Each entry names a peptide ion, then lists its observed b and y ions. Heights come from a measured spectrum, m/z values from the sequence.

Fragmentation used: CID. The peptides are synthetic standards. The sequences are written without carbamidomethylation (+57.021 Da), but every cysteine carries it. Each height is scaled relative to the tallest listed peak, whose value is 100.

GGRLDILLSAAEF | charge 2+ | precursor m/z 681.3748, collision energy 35
295.129 (7) [y2]; 366.166 (4) [y3]; 419.761 (2) [b8²⁺]; 437.203 (7) [y4]; 463.277 (2) [b9²⁺]; 499.262 (14) [b5]; 524.235 (23) [y5]; 534.314 (34) [b11²⁺]
598.835 (100) [b12²⁺]; 612.346 (17) [b6]; 624.353 (3) [y11²⁺]; 637.319 (20) [y6]; 652.864 (6) [y12²⁺]; 725.430 (19) [b7]; 750.403 (11) [y7]; 838.515 (57) [b8]
863.487 (2) [y8]; 925.547 (20) [b9]; 978.514 (2) [y9]; 996.584 (26) [b10]; 1067.621 (37) [b11]; 1196.663 (4) [b12]

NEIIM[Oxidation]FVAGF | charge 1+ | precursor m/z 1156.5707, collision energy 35
357.177 (2) [b3]; 470.261 (3) [b4]; 540.282 (6) [y5]; 617.296 (10) [b5]; 687.317 (16) [y6]; 764.365 (21) [b6]; 800.401 (13) [y7]; 863.433 (100) [b7]
913.485 (5) [y8]; 934.470 (91) [b8]; 991.492 (85) [b9]; 1042.528 (3) [y9]

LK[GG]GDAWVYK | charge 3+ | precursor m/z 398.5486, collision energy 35
147.113 (7) [y1]; 178.618 (4) [b2²⁺]; 205.126 (12) [y3²⁺]; 207.129 (2) [b3²⁺]; 264.642 (6) [b4²⁺]; 298.166 (44) [y4²⁺]; 300.161 (10) [b5²⁺]; 310.176 (44) [y2]
333.684 (6) [y5²⁺]; 356.229 (13) [b2]; 391.198 (1) [y6²⁺]; 393.201 (7) [b6²⁺]; 409.245 (100) [y3]; 413.251 (1) [b3]; 419.708 (8) [y7²⁺]; 442.735 (21) [b7²⁺]
524.267 (3) [b8²⁺]; 528.278 (8) [b4]; 540.777 (27) [y8²⁺]; 595.324 (17) [y4]; 599.315 (52) [b5]; 666.361 (6) [y5]; 785.394 (13) [b6]; 838.409 (3) [y7]
884.462 (1) [b7]

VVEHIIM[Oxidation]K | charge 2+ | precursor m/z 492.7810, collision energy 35
147.113 (9) [y1]; 199.144 (36) [b2]; 260.662 (2) [y4²⁺]; 294.148 (16) [y2]; 328.187 (9) [b3]; 329.191 (13) [y5²⁺]; 346.211 (2) [b6²⁺]; 393.713 (67) [y6²⁺]
407.232 (36) [y3]; 419.728 (11) [b7²⁺]; 443.247 (71) [y7²⁺]; 465.246 (58) [b4]; 520.316 (24) [y4]; 578.330 (22) [b5]; 657.375 (64) [y5]; 691.414 (18) [b6]
786.418 (100) [y6]; 838.449 (33) [b7]; 885.486 (2) [y7]

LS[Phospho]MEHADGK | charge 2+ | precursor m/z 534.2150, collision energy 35
204.134 (100) [y2]; 281.090 (5) [b2]; 319.161 (6) [y3]; 328.654 (2) [y6²⁺]; 390.198 (11) [y4]; 394.174 (13) [y7²⁺]; 412.130 (3) [b3]; 461.162 (3) [b8²⁺]
477.673 (15) [y8²⁺]; 527.257 (16) [y5]; 656.300 (9) [y6]; 678.232 (3) [b5]; 749.269 (5) [b6]; 787.340 (14) [y7]; 864.296 (77) [b7]; 921.317 (1) [b8]

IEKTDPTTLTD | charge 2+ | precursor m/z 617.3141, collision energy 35
235.092 (28) [y2]; 243.134 (16) [b2]; 342.682 (3) [b6²⁺]; 348.177 (8) [y3]; 371.229 (8) [b3]; 443.729 (6) [b8²⁺]; 449.224 (5) [y4]; 472.277 (14) [b4]
496.251 (3) [y9²⁺]; 500.271 (31) [b9²⁺]; 550.795 (100) [b10²⁺]; 560.772 (5) [y10²⁺]; 587.304 (71) [b5]; 647.325 (62) [y6]; 684.356 (5) [b6]; 762.352 (11) [y7]
785.404 (20) [b7]; 863.399 (16) [y8]; 886.452 (35) [b8]; 991.494 (54) [y9]; 999.536 (83) [b9]; 1100.583 (4) [b10]; 1120.537 (7) [y10]

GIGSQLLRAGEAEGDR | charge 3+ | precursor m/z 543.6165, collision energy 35
171.113 (2) [b2]; 175.119 (2) [y1]; 315.166 (1) [b4]; 347.167 (11) [y3]; 413.251 (3) [b8²⁺]; 443.225 (2) [b5]; 448.769 (6) [b9²⁺]; 476.210 (10) [y4]
477.280 (11) [b10²⁺]; 480.728 (7) [y9²⁺]; 537.270 (5) [y10²⁺]; 547.247 (1) [y5]; 556.309 (2) [b6]; 577.320 (13) [b12²⁺]; 593.812 (10) [y11²⁺]; 641.841 (17) [b13²⁺]
657.842 (6) [y12²⁺]; 669.393 (3) [b7]; 670.352 (3) [b14²⁺]; 676.290 (5) [y6]; 701.358 (7) [y13²⁺]; 727.865 (2) [b15²⁺]; 729.868 (100) [y14²⁺]; 733.311 (5) [y7]
804.348 (3) [y8]; 825.494 (1) [b8]

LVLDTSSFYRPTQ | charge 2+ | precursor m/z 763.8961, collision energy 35
248.124 (2) [y2]; 326.244 (2) [b3]; 345.177 (40) [y3]; 441.271 (5) [b4]; 501.278 (55) [y4]; 542.318 (8) [b5]; 543.764 (3) [y9²⁺]; 591.811 (2) [b10²⁺]
601.278 (1) [y10²⁺]; 629.350 (7) [b6]; 640.338 (5) [b11²⁺]; 657.820 (23) [y11²⁺]; 664.341 (57) [y5]; 690.862 (4) [b12²⁺]; 707.354 (1) [y12²⁺]; 716.383 (7) [b7]
811.410 (31) [y6]; 863.451 (16) [b8]; 898.442 (31) [y7]; 985.474 (28) [y8]; 1026.514 (20) [b9]; 1086.521 (15) [y9]; 1182.615 (100) [b10]; 1201.548 (16) [y10]
1314.632 (14) [y11]; 1380.716 (7) [b12]

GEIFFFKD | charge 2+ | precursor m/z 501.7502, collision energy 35
187.071 (24) [b2]; 262.140 (21) [y2]; 300.155 (34) [b3]; 409.208 (66) [y3]; 435.231 (64) [b7²⁺]; 447.224 (45) [b4]; 473.239 (51) [y7²⁺]; 556.277 (52) [y4]
594.292 (27) [b5]; 703.345 (100) [y5]; 741.361 (61) [b6]; 816.429 (65) [y6]; 869.456 (85) [b7]

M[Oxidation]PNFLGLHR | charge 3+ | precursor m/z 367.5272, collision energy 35
156.593 (6) [y2²⁺]; 175.119 (9) [y1]; 213.135 (6) [y3²⁺]; 241.645 (100) [y4²⁺]; 245.095 (3) [b2]; 298.187 (9) [y5²⁺]; 312.178 (21) [y2]; 359.138 (6) [b3]
371.722 (6) [y6²⁺]; 425.262 (9) [y3]; 428.743 (18) [y7²⁺]; 463.731 (21) [b8²⁺]; 477.269 (65) [y8²⁺]; 482.283 (65) [y4]; 506.207 (35) [b4]; 619.291 (3) [b5]
676.312 (9) [b6]

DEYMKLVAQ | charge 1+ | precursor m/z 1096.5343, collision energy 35
408.140 (13) [b3]; 539.181 (10) [b4]; 558.361 (3) [y5]; 667.276 (9) [b5]; 689.401 (3) [y6]; 780.360 (36) [b6]; 852.465 (4) [y7]; 879.428 (100) [b7]
950.465 (83) [b8]; 981.507 (10) [y8]

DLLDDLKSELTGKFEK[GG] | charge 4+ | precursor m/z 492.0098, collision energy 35
229.118 (8) [b2]; 261.156 (1) [y1]; 342.202 (2) [b3]; 361.695 (1) [y5²⁺]; 412.219 (3) [y6²⁺]; 465.261 (7) [y11³⁺]; 468.761 (3) [y7²⁺]; 503.603 (3) [y12³⁺]
541.946 (29) [y13³⁺]; 572.256 (1) [b5]; 579.640 (100) [y14³⁺]; 617.335 (3) [y15³⁺]; 754.901 (2) [y12²⁺]; 812.415 (1) [y13²⁺]